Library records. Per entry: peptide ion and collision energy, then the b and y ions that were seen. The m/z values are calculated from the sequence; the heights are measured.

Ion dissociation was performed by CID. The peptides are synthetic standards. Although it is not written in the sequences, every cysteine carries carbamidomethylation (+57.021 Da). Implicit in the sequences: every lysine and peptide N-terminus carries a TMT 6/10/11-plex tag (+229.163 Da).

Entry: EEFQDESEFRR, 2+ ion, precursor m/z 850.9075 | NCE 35
(331.220,2) "y2+"
(359.213,6) "b1+"
(478.288,9) "y3+"
(488.255,10) "b2+"
(607.331,6) "y4+"
(635.324,4) "b3+"
(671.805,19) "y10++"
(694.363,13) "y5+"
(763.382,25) "b4+"
(763.852,17) "b10++"
(823.406,54) "y6+"
(878.409,100) "b5+"
(938.433,3) "y7+"
(1007.452,19) "b6+"
(1066.491,1) "y8+"
(1094.484,2) "b7+"
(1213.560,6) "y9+"
(1223.526,19) "b8+"
(1342.602,5) "y10+"
(1370.595,4) "b9+"
(1526.696,48) "b10+"

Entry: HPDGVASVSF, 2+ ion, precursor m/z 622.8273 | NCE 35
(253.118,15) "y2+"
(352.187,3) "y3+"
(367.229,16) "b1+"
(368.203,18) "b5++"
(403.722,34) "b6++"
(447.238,39) "b7++"
(496.772,18) "b8++"
(510.256,6) "y5+"
(540.288,100) "b9++"
(579.309,15) "b3+"
(609.324,5) "y6+"
(636.330,3) "b4+"
(666.346,3) "y7+"
(735.399,24) "b5+"
(806.436,21) "b6+"
(878.425,13) "y9+"
(893.468,11) "b7+"
(992.536,21) "b8+"

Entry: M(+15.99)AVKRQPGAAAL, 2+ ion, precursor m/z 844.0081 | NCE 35
(345.213,1) "y4+"
(377.206,5) "b1+"
(448.243,5) "b2+"
(499.287,20) "y6+"
(547.311,9) "b3+"
(570.856,7) "y9++"
(594.868,26) "b6++"
(620.390,6) "y10++"
(627.346,6) "y7+"
(643.394,7) "b7++"
(655.909,14) "y11++"
(671.905,19) "b8++"
(707.424,29) "b9++"
(742.942,74) "b10++"
(778.461,100) "b11++"
(783.447,19) "y8+"
(904.569,11) "b4+"
(1060.670,7) "b5+"
(1140.705,11) "y9+"
(1188.729,10) "b6+"
(1239.773,6) "y10+"
(1285.781,3) "b7+"
(1310.811,9) "y11+"

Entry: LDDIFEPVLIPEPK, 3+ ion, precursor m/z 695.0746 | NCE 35
(350.216,43) "y4++"
(376.276,8) "y1+"
(406.758,5) "y5++"
(463.300,2) "y6++"
(473.328,100) "y2+"
(561.360,5) "y8++"
(602.371,3) "y3+"
(686.392,3) "b4+"
(699.424,2) "y4+"
(812.508,6) "y5+"
(813.471,2) "y12++"
(833.461,1) "b5+"
(925.592,1) "y6+"
(962.503,15) "b6+"
(1158.624,9) "b8+"
(1271.708,9) "b9+"
(1384.792,15) "b10+"